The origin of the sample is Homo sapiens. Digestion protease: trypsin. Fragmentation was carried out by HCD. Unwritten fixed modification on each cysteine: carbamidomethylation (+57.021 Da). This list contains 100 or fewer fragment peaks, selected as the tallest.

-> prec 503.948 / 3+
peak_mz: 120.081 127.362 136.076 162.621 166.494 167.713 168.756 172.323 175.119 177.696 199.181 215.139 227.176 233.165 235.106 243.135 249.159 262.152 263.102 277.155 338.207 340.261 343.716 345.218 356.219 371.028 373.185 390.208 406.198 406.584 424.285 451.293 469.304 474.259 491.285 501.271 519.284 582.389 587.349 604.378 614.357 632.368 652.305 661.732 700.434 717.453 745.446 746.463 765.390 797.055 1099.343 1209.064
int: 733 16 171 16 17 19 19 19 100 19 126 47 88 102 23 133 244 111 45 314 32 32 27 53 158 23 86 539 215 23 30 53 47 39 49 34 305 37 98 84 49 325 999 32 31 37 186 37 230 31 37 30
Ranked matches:
* YLELILLFDQSR (prob. 0.99)
Elemental formula: C71H112N16O20 | Calculated monoisotopic mass: 1508.8239 Da | Matched intensity: 86% | Backbone bonds with an ion: 9 of 11 | Source protein: Disintegrin and metalloproteinase domain-containing protein 30 (ADAM30, Q9UKF2) | Residues: 204-215 | Protein's organism: Homo sapiens | Precursor neutral mass: 1508.822 Da
Interpreted peaks: 175.119 is y1 +R; 262.152 is y2 +S; 390.208 is y3 +Q; 652.305 is y5 +FD; 765.390 is y6 +L; 277.155 is b2 +YL; 406.198 is b3 +E; 519.284 is b4 +L; 632.368 is b5 +I; 745.446 is b6 +L; 373.185 is y3-NH3; 501.271 is b4-H2O; 614.357 is b5-H2O; 249.159 is a2; 491.285 is a4; 717.453 is a6; 199.181 is int(LI-CO); 215.139 is int(LE-CO); 227.176 is int(LI); 235.106 is int(FD-CO); 243.135 is int(LE); 263.102 is int(FD); 338.207 is int(LEL-H2O); 340.261 is int(LIL); 356.219 is int(LEL); 469.304 is int(LELI); 120.081 is imm. F; 136.076 is imm. Y